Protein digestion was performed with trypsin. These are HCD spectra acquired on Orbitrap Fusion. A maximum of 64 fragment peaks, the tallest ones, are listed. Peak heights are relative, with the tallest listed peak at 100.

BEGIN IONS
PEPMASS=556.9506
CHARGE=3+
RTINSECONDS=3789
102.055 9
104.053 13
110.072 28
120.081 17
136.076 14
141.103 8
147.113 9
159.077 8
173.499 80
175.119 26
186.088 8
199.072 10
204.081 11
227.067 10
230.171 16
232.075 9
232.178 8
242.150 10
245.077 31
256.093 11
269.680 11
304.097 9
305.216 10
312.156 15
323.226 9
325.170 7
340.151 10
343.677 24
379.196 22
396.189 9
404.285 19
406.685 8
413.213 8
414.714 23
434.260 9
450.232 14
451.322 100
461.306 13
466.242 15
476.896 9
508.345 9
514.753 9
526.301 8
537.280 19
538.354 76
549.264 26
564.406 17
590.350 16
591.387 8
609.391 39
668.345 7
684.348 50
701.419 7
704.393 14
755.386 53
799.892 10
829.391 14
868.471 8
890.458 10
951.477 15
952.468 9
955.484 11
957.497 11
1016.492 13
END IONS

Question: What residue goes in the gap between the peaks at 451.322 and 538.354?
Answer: Observed 87.032, residue mass 87.032, matched to serine (S).

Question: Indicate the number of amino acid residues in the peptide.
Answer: The peptide is 13 residues long.

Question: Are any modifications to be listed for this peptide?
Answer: Yes (carbamidomethylation on C10 and a TMTpro tag on K13).

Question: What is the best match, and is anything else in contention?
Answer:
#1 LQGNIGMDAC[Carbamidomethyl]ASK[TMTpro], very strong, 99%

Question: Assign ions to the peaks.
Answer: 104.053: immonium M; 242.150: b2+; 269.680: y2++; 304.097: GMD internal; 305.216: cleaved tag; 396.189: b4-NH3+; 413.213: b4+; 451.322: y1+; 526.301: b5+; 538.354: y2+; 591.387: y3-H2O+; 609.391: y3+; 829.391: b8+; 955.484: y6+

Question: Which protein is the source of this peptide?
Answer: AHNAK nucleoprotein (Ahnak, E9Q616), residues 397 to 409.